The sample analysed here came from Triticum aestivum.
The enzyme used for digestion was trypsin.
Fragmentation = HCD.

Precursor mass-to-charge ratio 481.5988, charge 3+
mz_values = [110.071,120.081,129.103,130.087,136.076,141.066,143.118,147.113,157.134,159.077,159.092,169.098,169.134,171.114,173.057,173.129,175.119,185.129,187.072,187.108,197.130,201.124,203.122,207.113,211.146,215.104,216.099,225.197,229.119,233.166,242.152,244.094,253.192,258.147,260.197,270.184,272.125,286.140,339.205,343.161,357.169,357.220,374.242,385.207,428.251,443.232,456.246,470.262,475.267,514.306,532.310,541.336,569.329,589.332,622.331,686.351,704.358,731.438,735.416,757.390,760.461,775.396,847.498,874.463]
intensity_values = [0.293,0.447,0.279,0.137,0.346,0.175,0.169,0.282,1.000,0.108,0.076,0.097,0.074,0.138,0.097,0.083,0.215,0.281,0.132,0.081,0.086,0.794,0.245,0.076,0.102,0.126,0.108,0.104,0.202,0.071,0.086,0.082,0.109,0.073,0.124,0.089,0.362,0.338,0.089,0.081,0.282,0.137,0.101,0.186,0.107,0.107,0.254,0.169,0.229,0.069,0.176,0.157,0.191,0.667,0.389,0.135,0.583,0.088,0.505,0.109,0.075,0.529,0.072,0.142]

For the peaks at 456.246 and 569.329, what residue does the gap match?
The gap is 113.083, which matches leucine or isoleucine (L/I), residue mass 113.084.

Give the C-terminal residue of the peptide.
K, that is, lysine.

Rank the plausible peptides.
AIVDGLVAN[+0.9840]GGTNIK, probability 99%

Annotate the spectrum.
129.103 = y(1)-H2O, 130.087 = y(1)-NH3, 147.113 = y(1), 157.134 = a(2), 185.129 = b(2), 216.099 = int(GGT), 244.094 = int(AN[+0.9840]G), 258.147 = y(5)-NH3 2+, 260.197 = y(2), 270.184 = int(GLV), 272.125 = int(VDG), 286.140 = int(DGL), 343.161 = int(VAN[+0.9840]G), 374.242 = y(3), 385.207 = int(IVDG), 428.251 = a(5), 456.246 = b(5), 532.310 = y(5), 541.336 = a(6), 569.329 = b(6), 589.332 = y(6), 686.351 = y(7)-H2O, 704.358 = y(7), 757.390 = y(8)-H2O, 775.396 = y(8), 874.463 = y(9)

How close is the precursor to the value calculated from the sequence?
Theoretical m/z = 481.5998, thus error = -2.1 ppm.

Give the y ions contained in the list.
y1, y2, y3, y5, y6, y7, y8 and y9.

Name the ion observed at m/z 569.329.
m/z 569.329 is due to b(6), that is, the first 6 residues (AIVDGL), charge 1+.